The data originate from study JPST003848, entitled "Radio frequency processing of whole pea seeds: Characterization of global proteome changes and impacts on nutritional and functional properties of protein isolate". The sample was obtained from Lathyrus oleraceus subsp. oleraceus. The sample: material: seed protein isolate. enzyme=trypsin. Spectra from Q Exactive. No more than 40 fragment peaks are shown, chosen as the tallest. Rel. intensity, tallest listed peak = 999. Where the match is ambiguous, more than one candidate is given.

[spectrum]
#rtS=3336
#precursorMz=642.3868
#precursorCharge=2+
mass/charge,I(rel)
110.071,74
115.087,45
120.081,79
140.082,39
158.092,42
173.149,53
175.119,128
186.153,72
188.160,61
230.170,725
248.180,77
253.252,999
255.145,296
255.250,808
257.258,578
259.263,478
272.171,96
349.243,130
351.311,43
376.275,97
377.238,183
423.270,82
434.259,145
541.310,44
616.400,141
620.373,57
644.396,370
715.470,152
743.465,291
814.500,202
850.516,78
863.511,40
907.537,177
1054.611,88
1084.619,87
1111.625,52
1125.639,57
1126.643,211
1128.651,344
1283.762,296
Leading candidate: [TMT6plex]-FGPLVAPTPR (0.99)
Modified residues: a TMT 6/10/11-plex tag on the N-terminus
Molecular formula: C58[13C]4H99N14[15N]O14
Monoisotopic mass: 1282.7600 Da
Error: -0.8 ppm
Matched intensity: 45%
Backbone bonds with an ion: 7 of 9
Taxon: Pisum sativum
Observed mass: 1282.759 Da
Order taken from the database: P3-L4, P7-T8
Annotated peaks: imm. F 120.081; y(1)-NH3 158.092; y(1) 175.119; tag ion 230.170; y(2)-NH3 255.145; y(2) 272.171; a(1) 349.243; b(1) 377.238; b(2) 434.259; y(5) 541.310; a(4) 616.400; b(4) 644.396; a(5) 715.470; b(5) 743.465; b(6) 814.500; y(8) 850.516; y(9) 907.537; prec 1283.762